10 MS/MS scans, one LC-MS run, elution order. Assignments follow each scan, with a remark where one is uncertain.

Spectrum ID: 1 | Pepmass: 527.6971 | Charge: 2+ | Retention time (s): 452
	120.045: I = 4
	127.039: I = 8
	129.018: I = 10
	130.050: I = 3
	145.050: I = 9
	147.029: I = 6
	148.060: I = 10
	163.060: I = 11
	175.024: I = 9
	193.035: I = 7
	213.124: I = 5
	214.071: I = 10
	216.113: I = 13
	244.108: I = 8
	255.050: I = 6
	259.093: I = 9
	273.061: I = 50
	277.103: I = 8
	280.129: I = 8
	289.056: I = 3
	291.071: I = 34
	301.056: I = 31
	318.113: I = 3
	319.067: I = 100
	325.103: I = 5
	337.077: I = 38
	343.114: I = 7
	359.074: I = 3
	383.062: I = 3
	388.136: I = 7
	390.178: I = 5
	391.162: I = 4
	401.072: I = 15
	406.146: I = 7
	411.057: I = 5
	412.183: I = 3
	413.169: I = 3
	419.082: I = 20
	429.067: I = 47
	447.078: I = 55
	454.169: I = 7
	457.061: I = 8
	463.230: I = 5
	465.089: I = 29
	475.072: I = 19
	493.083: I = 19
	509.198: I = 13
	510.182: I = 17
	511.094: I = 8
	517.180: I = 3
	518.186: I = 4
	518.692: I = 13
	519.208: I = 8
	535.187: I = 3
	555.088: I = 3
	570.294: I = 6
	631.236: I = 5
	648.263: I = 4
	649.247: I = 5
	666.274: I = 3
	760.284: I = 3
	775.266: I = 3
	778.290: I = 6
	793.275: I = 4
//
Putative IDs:
  FGGEEEEEE 0.90
Identified fragments:
130.050,y1-18
148.060,y1
244.108,b3-18
259.093,y2-18
277.103,y2
388.136,y3-18
391.162,b4
406.146,y3
517.180,y4-18
518.692,precursor-18^2
535.187,y4
631.236,b6-18
649.247,b6
760.284,b7-18
775.266,y6-18
778.290,b7
793.275,y6

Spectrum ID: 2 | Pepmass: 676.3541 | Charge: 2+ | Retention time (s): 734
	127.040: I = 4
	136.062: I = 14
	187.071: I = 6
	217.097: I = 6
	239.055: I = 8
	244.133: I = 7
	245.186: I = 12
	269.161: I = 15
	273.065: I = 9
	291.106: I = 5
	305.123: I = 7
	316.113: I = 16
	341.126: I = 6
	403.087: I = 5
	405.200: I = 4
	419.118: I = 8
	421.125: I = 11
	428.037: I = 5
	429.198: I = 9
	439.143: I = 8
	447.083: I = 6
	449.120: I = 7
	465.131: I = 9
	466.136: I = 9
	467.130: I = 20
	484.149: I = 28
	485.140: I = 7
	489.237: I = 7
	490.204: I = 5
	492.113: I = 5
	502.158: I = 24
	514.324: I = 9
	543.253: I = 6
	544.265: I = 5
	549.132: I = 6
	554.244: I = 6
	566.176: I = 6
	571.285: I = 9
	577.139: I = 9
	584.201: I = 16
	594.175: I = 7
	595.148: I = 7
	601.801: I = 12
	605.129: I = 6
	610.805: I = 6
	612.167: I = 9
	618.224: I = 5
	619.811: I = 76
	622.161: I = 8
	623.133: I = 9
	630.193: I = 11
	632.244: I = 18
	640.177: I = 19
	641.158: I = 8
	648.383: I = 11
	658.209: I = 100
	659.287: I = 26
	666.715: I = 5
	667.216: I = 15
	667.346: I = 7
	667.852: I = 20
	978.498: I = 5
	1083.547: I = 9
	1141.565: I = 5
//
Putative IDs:
  IPYDQSPGPKHL 0.99
Identified fragments:
269.161,y2
489.237,b4
571.285,y10^2
601.801,b11-18^2
610.805,b11^2
619.811,y11^2
648.383,y6
667.346,precursor-18^2
978.498,y9
1083.547,b10
1141.565,y10

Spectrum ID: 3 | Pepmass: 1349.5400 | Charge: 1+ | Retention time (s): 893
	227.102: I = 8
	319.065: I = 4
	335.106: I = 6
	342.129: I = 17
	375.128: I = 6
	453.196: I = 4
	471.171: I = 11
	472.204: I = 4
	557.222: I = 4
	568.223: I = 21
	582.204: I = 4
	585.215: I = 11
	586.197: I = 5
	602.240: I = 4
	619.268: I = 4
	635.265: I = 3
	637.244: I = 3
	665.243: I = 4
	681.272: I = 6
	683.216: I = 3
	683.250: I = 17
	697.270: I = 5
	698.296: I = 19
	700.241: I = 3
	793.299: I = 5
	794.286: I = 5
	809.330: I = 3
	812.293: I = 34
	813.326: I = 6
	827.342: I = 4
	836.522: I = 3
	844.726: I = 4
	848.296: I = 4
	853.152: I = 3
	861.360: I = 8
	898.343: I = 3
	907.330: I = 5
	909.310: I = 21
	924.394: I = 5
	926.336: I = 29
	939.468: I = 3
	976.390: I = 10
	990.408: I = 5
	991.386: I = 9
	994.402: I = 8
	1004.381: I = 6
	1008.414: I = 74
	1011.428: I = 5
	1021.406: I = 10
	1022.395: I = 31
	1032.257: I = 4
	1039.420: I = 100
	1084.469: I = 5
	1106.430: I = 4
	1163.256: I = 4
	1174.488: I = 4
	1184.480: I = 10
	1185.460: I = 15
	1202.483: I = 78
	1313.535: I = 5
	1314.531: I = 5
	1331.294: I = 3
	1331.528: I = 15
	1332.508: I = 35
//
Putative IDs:
  DPEPEDENLYE 0.99
Identified fragments:
227.102,int(PE)
342.129,b3
453.196,int(PEPE)
471.171,int(EPED)
472.204,int(DENL)
568.223,b5
585.215,int(PEDEN)
665.243,b6-18
683.250,b6
697.270,int(PEPEDE)
698.296,int(PEDENL)
794.286,b7-18
812.293,b7
898.343,a8
909.310,b8-17
926.336,b8
990.408,y8-18
991.386,y8-17
1008.414,y8
1011.428,a9
1021.406,b9-18
1022.395,b9-17
1039.420,b9
1174.488,a10
1184.480,b10-18
1185.460,b10-17
1202.483,b10
1331.528,precursor-18
1332.508,precursor-17

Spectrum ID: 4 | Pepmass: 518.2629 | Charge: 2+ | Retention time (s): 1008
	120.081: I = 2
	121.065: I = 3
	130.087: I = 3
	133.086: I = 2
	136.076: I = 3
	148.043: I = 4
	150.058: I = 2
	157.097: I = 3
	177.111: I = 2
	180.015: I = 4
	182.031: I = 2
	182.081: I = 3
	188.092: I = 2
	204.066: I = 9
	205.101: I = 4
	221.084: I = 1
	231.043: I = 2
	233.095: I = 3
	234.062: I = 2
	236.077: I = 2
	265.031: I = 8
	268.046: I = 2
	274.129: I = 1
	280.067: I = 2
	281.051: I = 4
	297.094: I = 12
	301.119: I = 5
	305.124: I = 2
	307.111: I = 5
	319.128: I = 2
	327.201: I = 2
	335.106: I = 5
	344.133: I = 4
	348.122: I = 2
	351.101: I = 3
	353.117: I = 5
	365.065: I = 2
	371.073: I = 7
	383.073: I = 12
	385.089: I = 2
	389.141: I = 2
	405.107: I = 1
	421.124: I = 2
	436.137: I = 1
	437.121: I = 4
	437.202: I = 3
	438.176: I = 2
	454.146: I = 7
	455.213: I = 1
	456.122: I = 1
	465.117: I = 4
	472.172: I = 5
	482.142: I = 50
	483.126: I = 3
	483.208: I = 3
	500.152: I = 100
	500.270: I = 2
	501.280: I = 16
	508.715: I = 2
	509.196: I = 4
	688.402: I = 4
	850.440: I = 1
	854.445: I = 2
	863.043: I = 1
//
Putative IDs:
  TMDPKPLAY 0.80
  anything else 0.20
Identified fragments:
136.076,imm(Y)
182.081,y1
205.101,a2
233.095,b2
348.122,b3
688.402,y6
854.445,b8

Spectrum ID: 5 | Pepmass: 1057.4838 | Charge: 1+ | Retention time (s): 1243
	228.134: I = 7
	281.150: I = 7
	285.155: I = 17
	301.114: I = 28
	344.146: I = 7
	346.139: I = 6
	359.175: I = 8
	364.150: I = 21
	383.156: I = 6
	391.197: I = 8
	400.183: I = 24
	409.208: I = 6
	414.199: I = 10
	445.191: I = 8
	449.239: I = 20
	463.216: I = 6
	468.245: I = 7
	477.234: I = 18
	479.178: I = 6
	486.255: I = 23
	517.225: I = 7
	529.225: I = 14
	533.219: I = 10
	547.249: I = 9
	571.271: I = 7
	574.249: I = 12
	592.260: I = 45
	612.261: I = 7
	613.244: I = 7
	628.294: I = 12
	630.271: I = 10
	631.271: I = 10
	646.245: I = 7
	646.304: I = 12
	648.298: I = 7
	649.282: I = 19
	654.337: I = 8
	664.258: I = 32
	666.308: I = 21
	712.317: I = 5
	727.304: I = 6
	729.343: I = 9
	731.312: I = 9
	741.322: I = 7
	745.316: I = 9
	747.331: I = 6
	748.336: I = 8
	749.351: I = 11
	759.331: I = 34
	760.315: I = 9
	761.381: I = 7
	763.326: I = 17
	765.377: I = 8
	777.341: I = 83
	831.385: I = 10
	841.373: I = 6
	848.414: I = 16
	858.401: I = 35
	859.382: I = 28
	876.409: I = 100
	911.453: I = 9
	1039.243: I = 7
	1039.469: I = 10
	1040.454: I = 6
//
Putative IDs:
  FTDIDGQVY 0.99
Identified fragments:
228.134,int(QV)
281.150,y2
285.155,int(GQV)
301.114,int(DGQ)
344.146,int(DID)
364.150,b3
391.197,y3-18
400.183,int(DGQV)
409.208,y3
414.199,int(IDGQ)
445.191,int(TDID)
449.239,a4
477.234,b4
574.249,b5-18
592.260,b5
631.271,b6-18
649.282,b6
759.331,b7-18
760.315,b7-17
777.341,b7
848.414,a8
858.401,b8-18
859.382,b8-17
876.409,b8
1039.469,precursor-18
1040.454,precursor-17

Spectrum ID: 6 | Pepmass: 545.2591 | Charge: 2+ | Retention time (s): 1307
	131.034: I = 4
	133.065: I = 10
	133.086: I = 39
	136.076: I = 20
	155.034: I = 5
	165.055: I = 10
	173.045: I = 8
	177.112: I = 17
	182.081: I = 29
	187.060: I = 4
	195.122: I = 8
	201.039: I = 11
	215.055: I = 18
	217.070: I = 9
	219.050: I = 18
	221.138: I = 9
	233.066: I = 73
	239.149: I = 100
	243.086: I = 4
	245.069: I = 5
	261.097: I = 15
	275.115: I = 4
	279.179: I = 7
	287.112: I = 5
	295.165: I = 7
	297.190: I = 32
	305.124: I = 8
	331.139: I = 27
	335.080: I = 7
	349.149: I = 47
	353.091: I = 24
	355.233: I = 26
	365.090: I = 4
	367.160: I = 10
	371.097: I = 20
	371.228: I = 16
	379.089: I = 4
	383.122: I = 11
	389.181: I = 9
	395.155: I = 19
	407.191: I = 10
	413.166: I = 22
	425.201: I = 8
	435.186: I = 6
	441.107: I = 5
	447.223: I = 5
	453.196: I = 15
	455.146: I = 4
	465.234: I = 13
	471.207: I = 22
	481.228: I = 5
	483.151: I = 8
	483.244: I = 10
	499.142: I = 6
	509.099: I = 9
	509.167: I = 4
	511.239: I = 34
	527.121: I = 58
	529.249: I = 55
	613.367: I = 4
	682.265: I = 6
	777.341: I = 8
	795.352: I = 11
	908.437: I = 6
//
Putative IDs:
  YSESSQLLY 0.90
Identified fragments:
136.076,imm(Y)
182.081,y1
295.165,y2
682.265,b6
777.341,b7-18
795.352,b7
908.437,b8

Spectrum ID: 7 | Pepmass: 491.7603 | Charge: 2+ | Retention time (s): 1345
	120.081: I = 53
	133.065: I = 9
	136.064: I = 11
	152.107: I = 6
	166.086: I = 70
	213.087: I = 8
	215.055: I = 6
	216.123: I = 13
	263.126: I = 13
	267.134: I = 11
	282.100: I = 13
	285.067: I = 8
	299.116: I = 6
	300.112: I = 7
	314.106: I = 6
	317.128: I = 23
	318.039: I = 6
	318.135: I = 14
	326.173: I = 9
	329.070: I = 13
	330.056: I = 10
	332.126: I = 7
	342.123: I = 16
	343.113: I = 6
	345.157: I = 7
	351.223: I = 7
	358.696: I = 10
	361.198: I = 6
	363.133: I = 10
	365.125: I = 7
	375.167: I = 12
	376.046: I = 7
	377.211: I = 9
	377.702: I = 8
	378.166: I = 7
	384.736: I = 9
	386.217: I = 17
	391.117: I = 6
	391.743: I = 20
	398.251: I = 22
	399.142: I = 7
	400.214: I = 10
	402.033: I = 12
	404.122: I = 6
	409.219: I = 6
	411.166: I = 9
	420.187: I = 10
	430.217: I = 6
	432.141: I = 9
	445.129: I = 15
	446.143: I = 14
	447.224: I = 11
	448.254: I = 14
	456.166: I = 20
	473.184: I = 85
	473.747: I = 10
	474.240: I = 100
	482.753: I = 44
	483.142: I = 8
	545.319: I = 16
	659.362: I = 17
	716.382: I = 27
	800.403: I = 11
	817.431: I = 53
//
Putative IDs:
  RQIFNGTF 0.95
Identified fragments:
120.081,imm(F)
166.086,y1
267.134,y2
358.696,b6^2
398.251,b3
400.214,b7-18^2
409.219,b7^2
420.187,y4-18
482.753,precursor-18^2
545.319,b4
659.362,b5
716.382,b6
800.403,b7-17
817.431,b7

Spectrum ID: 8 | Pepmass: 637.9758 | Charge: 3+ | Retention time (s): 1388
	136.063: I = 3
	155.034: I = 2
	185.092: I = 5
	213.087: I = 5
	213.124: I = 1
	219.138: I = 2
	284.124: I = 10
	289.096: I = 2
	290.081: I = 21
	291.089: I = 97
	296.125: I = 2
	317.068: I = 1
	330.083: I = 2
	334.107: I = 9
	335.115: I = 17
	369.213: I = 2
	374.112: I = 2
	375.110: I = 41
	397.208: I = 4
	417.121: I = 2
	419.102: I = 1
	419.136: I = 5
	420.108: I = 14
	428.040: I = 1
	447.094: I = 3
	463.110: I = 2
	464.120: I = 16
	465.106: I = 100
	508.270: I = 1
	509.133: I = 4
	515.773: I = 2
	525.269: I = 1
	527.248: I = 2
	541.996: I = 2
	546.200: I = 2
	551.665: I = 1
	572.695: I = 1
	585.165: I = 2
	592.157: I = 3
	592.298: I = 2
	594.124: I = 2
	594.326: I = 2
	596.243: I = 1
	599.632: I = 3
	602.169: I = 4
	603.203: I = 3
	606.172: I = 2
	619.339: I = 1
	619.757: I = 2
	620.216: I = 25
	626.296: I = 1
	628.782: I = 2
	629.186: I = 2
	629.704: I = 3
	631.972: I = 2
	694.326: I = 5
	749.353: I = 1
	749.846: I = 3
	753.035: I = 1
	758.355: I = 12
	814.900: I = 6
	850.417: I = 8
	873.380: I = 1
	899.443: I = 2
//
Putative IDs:
  DPALQDAGDSSRKEYFI 0.90
Identified fragments:
185.092,a2
213.087,b2
284.124,b3
369.213,a4
397.208,b4
525.269,b5
599.632,y16^3
631.972,precursor-18^3
694.326,y12^2
749.353,y13-18^2
749.846,y13-17^2
758.355,y13^2
814.900,y14^2
850.417,y15^2

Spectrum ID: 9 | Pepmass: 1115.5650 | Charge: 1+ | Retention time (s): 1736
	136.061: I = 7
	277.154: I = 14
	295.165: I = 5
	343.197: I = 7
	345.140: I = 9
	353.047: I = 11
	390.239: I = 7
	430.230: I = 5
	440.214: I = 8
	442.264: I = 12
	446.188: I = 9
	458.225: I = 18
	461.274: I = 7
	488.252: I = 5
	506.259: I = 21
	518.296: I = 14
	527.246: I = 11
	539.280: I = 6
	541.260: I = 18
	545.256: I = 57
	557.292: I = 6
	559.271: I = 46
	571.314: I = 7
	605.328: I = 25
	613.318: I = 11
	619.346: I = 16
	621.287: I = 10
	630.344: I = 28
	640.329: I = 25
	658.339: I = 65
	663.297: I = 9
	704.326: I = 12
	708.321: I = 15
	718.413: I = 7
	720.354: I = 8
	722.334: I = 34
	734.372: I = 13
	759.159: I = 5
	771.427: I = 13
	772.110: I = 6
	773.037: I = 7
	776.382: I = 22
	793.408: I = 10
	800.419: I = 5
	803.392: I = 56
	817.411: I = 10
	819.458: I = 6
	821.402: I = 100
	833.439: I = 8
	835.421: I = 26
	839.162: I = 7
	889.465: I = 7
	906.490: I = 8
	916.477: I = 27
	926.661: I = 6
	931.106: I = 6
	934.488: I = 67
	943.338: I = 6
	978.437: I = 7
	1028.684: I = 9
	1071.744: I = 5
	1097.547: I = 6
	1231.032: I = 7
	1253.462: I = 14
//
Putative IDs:
  VTDTGALYLY 0.99
Identified fragments:
277.154,y2-18
295.165,y2
343.197,int(TGAL)
345.140,int(DTGA)
390.239,int(LYL)
458.225,y3
461.274,int(ALYL)
527.246,b6-18
545.256,b6
571.314,y4
630.344,a7
640.329,b7-18
658.339,b7
793.408,a8
800.419,y7
803.392,b8-18
821.402,b8
906.490,a9
916.477,b9-18
934.488,b9
1097.547,precursor-18

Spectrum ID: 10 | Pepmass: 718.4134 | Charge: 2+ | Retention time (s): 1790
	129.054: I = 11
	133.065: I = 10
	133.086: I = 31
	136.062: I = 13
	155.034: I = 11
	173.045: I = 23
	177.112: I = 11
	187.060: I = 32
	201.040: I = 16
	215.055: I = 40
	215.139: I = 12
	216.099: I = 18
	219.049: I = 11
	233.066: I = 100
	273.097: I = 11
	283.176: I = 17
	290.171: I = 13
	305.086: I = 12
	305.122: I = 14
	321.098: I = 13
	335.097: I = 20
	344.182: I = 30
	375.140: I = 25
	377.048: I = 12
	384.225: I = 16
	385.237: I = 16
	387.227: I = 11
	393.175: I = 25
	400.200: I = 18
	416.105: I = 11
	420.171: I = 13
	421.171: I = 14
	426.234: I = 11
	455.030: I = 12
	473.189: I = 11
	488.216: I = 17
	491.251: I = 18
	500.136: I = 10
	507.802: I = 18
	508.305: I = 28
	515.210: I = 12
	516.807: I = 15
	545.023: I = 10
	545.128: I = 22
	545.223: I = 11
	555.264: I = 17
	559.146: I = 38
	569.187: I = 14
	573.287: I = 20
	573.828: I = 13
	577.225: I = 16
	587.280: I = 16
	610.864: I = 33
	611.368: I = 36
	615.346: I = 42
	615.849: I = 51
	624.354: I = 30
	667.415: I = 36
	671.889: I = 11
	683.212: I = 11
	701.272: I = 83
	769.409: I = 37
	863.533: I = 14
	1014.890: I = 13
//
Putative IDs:
  SGAPIKIPVGPETLG 0.90
Identified fragments:
216.099,b3
290.171,y3
344.182,int(ETL)
426.234,b5
573.287,y6
573.828,b12^2
610.864,y12^2
611.368,y12^2 isotope
615.346,b13-18^2
615.849,b13-18^2 isotope
624.354,b13^2
667.415,b7
671.889,b14-18^2
769.409,y8
863.533,b9

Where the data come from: The sample material stems from Homo sapiens. Conditions of this sample: strain: A375; material: melanoma cells; genotype: wild type; extract: MHC class I immunopeptides (mild acid elution); method: Orbitrap Astral, data dependent acquisition. The peptides were measured without protease digestion. The peptide ions were fragmented by HCD.